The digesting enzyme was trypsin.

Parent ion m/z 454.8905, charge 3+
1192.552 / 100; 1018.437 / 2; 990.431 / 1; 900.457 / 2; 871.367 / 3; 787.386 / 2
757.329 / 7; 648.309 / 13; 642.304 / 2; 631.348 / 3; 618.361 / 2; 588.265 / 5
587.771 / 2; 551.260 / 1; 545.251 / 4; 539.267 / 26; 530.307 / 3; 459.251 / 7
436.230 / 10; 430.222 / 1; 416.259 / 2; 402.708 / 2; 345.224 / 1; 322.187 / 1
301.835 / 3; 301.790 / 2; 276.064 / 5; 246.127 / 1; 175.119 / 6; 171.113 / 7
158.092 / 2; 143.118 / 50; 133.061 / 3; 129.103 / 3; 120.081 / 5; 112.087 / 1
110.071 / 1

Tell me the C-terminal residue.
R, that is, arginine.

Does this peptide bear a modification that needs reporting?
Affirmative: carbamidomethylation on C4.

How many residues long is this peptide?
It contains 11 residues.

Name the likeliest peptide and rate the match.
GLDC[Carbamidomethyl]LRPDNFR, probability 99%

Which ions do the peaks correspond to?
1192.552 = y9, 143.118 = a2, 539.267 = y8++, 648.309 = y5, 436.230 = y3, 171.113 = b2, 459.251 = y7++, 175.119 = y1, 120.081 = F immonium, 588.265 = y9-NH3++, 276.064 = int. DC[Carbamidomethyl], 545.251 = int. DC[Carbamidomethyl]LR, 787.386 = y6-NH3, 587.771 = y9-H2O++, 402.708 = y6++, 158.092 = y1-NH3, 322.187 = y2, 112.087 = R-NH3 immonium, 430.222 = int. C[Carbamidomethyl]LR, 551.260 = y4
Probable co-eluting peptide: KQFTLLTNAAVR/3 at m/z 454.60, with 345.224 = y3, 416.259 = y4, 530.307 = y5, 618.361 = b5, 631.348 = y6